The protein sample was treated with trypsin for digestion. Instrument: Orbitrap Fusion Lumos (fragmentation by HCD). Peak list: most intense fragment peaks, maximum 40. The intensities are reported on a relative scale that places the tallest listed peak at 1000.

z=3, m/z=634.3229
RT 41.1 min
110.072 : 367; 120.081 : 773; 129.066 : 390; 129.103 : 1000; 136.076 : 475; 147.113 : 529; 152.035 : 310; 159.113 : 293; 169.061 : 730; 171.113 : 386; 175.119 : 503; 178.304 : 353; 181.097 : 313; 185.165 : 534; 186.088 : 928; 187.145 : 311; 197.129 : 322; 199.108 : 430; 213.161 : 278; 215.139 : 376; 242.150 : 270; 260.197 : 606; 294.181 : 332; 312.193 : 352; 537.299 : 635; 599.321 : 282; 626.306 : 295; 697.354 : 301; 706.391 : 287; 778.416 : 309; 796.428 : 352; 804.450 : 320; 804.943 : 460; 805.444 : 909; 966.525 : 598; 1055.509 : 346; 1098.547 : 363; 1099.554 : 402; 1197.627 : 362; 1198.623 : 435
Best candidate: LQDC[Carbamidomethyl]YAALGIVHTHFR
ID confidence: 90%
Molecular formula: C85H129N25O23S | Theoretical neutral mass: 1899.9414 Da | Precursor mass error: +2.9 ppm | Intensity explained: 22% | Cleavages seen: 5 of 15 | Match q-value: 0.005 | Observed mass: 1899.947 Da
Marked peaks: 120.081 is immonium F, 966.525 is y8, 175.119 is y1, 136.076 is immonium Y, 110.072 is immonium H, 796.428 is y6, 778.416 is y6-H2O, 697.354 is y5, 242.150 is b2